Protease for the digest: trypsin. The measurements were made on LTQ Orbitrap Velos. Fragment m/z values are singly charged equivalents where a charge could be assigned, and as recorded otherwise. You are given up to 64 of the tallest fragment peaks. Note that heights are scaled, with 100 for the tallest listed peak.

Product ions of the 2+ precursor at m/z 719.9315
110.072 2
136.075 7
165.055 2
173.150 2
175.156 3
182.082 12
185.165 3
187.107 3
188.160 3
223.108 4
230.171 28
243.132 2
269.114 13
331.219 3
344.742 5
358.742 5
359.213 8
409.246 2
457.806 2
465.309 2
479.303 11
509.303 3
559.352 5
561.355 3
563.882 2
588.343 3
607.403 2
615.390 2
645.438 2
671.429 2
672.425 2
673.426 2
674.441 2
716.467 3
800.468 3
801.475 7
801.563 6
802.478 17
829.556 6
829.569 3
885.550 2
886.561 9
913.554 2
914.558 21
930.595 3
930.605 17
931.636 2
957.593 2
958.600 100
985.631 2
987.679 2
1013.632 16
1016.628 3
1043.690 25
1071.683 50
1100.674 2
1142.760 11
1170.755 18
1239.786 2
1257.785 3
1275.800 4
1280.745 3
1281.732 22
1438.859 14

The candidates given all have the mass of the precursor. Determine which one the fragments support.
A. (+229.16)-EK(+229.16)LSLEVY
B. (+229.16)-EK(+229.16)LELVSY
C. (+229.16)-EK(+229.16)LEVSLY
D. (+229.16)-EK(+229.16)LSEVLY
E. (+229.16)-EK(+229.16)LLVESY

B, that is, (+229.16)-EK(+229.16)LELVSY. Ion matches (b and y): 5 for A, 9 for B, 6 for C, 5 for D and 7 for E.

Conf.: near certain
Annotation: 136.075: imm(Y), 182.082: y1+, 187.107: int. VS, 230.171: intact tag, 243.132: int. LE, 269.114: y2+, 331.219: a1+, 359.213: b1+, 716.467: b2+, 801.563: a3+, 829.556: b3+, 930.605: a4+, 958.600: b4+, 1043.690: a5+, 1071.683: b5+, 1142.760: a6+, 1170.755: b6+, 1257.785: b7+, 1438.859: p+